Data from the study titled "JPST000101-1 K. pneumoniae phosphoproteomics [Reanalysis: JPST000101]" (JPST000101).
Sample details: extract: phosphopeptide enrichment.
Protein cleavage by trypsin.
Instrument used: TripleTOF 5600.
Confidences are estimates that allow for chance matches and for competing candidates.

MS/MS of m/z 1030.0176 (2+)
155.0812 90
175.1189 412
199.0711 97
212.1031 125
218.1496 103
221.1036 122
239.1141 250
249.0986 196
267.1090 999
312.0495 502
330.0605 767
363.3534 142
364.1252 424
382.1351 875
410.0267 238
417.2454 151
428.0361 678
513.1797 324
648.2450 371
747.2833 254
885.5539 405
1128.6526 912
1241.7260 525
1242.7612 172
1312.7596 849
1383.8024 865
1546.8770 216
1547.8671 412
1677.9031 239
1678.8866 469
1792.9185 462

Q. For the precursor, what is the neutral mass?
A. Subtract 1.00728 from the m/z and multiply the result by 2: 2058.021 Da.

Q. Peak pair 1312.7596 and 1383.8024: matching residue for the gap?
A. The match is alanine (A): gap 71.0428, residue mass 71.0371.

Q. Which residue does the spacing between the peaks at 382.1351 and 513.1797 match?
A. Gap of 131.0446 observed, consistent with residue mass 131.0405 for methionine (M).

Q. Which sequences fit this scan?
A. HEDMYAAINELINKLER, very high

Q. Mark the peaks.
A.
ion	m/z
y1	175.1189
a2	239.1141
b2-H2O	249.0986
b2	267.1090
b3-H2O	364.1252
b3	382.1351
y3	417.2454
b4	513.1797
b6	747.2833
y7	885.5539
y9	1128.6526
y10	1241.7260
y11	1312.7596
y12	1383.8024
y13	1546.8770
y14	1677.9031
y15	1792.9185

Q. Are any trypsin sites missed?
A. missed=1; after K14.

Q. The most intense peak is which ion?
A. m/z 267.1090, ion b2, the first 2 residues (HE), charge 1+.